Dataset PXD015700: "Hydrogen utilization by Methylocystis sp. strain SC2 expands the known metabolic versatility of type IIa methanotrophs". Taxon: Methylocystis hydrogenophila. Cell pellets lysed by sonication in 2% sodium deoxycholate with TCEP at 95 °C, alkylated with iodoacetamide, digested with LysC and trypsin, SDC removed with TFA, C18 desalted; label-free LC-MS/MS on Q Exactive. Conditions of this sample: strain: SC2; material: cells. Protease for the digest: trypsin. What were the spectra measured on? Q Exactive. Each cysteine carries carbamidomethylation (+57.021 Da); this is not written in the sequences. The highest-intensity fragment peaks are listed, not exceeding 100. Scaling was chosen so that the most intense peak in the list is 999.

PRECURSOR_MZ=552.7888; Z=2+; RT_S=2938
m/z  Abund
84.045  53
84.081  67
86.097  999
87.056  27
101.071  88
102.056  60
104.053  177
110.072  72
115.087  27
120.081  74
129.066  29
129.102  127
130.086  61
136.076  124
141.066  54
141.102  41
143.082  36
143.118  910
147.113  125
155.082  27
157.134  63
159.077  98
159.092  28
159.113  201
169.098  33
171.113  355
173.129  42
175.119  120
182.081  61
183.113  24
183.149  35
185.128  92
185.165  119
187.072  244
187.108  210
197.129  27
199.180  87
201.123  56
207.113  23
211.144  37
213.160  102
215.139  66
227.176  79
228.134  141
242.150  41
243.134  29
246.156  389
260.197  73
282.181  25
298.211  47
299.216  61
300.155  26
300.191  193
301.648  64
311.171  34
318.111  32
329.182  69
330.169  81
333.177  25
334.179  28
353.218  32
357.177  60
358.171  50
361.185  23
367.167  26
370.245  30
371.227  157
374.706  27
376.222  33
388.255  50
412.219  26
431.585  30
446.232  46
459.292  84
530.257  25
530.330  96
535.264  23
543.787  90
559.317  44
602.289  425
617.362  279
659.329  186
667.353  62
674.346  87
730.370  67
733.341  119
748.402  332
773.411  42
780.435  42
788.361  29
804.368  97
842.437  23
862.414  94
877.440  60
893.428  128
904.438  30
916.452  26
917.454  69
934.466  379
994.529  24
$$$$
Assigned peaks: [(84.05, "imm(E-H2O)"), (84.08, "imm(K-NH3)"), (86.10, "imm(L/I)"), (101.07, "imm(Q)"), (102.06, "imm(E)"), (104.05, "imm(M)"), (115.09, "internal AA-CO"), (129.10, "y1-H2O"), (130.09, "y1-NH3"), (141.07, "internal SA-H2O"), (143.08, "internal AA"), (143.12, "a2"), (147.11, "y1"), (159.08, "internal SA"), (171.11, "b2"), (187.07, "internal GE"), (228.13, "b3"), (242.15, "internal QL"), (260.20, "y2"), (300.16, "internal LGE"), (318.11, "internal GEM"), (329.18, "a4"), (357.18, "b4"), (358.17, "internal SAAQ"), (370.25, "y3-H2O"), (371.23, "y3-NH3"), (374.71, "y7^2"), (388.26, "y3"), (459.29, "y4"), (530.33, "y5"), (543.79, "prec-H2O^2"), (617.36, "y6"), (748.40, "y7"), (877.44, "y8"), (916.45, "y9-H2O"), (934.47, "y9")]
What it could be:
#1 GLGEMSAAQLK, firm
PTMs: none | Elemental formula: C46H81N13O16S | Backbone bonds with an ion: 9 of 10